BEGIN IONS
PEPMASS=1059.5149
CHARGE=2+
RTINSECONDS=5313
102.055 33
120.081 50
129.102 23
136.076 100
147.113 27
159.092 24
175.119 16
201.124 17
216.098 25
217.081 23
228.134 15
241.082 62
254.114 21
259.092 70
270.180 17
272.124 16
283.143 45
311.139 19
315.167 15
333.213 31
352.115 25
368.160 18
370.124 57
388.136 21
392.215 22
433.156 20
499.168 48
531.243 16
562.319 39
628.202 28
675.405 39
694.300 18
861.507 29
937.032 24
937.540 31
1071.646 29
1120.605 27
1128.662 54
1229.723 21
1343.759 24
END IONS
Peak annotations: 147.113 -> y1, 333.213 -> y3, 562.319 -> y5, 675.405 -> y6, 861.507 -> y8, 1071.646 -> y10, 1128.662 -> y11, 1229.723 -> y12, 1343.759 -> y13, 241.082 -> b2, 370.124 -> b3, 499.168 -> b4, 628.202 -> b5, 129.102 -> y1-H2O, 352.115 -> b3-H2O, 201.124 -> int. LS, 216.098 -> int. NT, 259.092 -> int. EE, 315.167 -> int. QSV, 388.136 -> int. EEE, 102.055 -> imm. E, 120.081 -> imm. F
Ranking:
  [-17.0265]-QEEEEFNTGPLSVLTQSVK (0.99)
Formula: C92H144N22O35 | Matched intensity: 62% | Cleavages seen: 13 of 18 | Organism: Drosophila melanogaster | Order not shown by the fragments: Q1-E2, P10-L11, S12-V13, T15-Q16, S17-V18

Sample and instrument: The biological material was derived from Drosophila melanogaster. The digestion used trypsin. Acquired on Q Exactive with HCD.